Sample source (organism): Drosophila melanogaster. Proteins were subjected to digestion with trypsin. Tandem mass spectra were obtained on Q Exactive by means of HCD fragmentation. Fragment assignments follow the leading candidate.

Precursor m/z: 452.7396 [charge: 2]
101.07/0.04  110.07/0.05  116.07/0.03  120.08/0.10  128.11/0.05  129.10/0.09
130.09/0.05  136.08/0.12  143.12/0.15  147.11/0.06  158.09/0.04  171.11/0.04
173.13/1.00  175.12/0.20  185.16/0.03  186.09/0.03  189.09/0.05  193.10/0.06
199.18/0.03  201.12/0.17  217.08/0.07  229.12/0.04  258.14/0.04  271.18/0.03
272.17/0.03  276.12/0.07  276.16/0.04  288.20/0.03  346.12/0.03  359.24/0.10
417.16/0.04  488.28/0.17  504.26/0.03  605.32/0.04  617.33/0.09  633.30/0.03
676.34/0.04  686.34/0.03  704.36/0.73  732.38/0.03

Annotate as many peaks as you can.
175.12 y1 +R; 288.20 y2 +L; 359.24 y3 +A; 488.28 y4 +E; 617.33 y5 +E; 704.36 y6 +S; 201.12 b2 +SL; 158.09 y1-NH3; 271.18 y2-NH3; 173.13 a2; 189.09 int. SE-CO; 217.08 int. SE; 346.12 int. SEE; 417.16 int. SEEA

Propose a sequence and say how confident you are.
- SLSEEALR: 99%

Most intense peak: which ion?
m/z 173.13, ion a2, the first 2 residues (SL), charge 1+, minus CO.